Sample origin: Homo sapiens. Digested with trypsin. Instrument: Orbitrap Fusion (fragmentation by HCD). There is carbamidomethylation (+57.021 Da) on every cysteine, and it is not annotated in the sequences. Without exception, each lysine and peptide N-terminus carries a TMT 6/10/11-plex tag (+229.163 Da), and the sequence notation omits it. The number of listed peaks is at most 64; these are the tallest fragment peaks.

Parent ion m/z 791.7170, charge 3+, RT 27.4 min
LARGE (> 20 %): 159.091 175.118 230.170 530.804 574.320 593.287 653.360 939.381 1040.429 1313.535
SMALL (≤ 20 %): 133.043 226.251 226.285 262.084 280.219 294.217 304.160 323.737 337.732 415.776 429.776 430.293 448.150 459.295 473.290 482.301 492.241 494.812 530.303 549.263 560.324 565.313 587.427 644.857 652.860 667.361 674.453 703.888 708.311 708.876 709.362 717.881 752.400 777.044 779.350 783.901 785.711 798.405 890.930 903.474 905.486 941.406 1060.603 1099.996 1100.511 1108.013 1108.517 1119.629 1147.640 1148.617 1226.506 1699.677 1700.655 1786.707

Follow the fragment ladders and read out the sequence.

In neutral form, the 3+ precursor at m/z 791.7170 has a mass of 2372.129 Da.

y ions, from the C-terminus, starting at water plus a proton (19.018):
y1 175.118: +156.100 = R
y2 304.160: +129.042 = E
y4 492.241: +188.081 = a gap that could be G + M, or S + T
y5 593.287: +101.046 = T
y6 708.311: +115.024 = D
y7 779.350: +71.039 = A
y8 939.381: +160.031 = C(+57.02)
y9 1040.429: +101.048 = T
y10 1226.506: +186.077 = W
y11 1313.535: +87.029 = S
y(n) 1699.677: +386.142 = a gap of unknown composition
y(n) 1786.707: +87.030 = S
Remainder from the last y ion to MH+: 586.43 = K(+229.16) with the terminal +229.16

The b-ion series, read from the N-terminus, with a start of 1.007 (one proton):
b1 587.427: +586.420 = K(+229.16) with the terminal +229.16
b2 674.453: +87.026 = S
b(n) 1060.603: +386.150 = a gap of unknown composition
b(n) 1147.640: +87.037 = S

Sequence with mass gaps: KS(386.150 Da)SWTCADT(188.081 Da)ER.

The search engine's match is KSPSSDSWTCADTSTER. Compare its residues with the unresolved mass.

PSSD accounts for the 386.150 gap (calc. 386.144).
ST accounts for the 188.081 gap (calc. 188.080).
Peptide mass: 2372.132 Da (calculated).

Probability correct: 0.99
Assigned peaks:
imm C(cam): 133.04
imm W: 159.09
y1: 175.12
tag ion: 230.17
internal TC: 262.08
b1(2+): 294.22
y2: 304.16
b2(2+): 337.73
b4(2+): 429.78
internal TCAD: 448.15
b5(2+): 473.29
y4: 492.24
b6(2+): 530.80
b7-H2O(2+): 565.31
b7(2+): 574.32
b1: 587.43
y5: 593.29
b8(2+): 667.36
b2: 674.45
y6: 708.31
b9-H2O(2+): 708.88
b9-NH3(2+): 709.36
b9(2+): 717.88
y7: 779.35
parent-H2O(3+): 785.71
b12(2+): 890.93
y8: 939.38
y9: 1040.43
b6: 1060.60
b7: 1147.64
y10: 1226.51
y11: 1313.54
y15: 1699.68
y16: 1786.71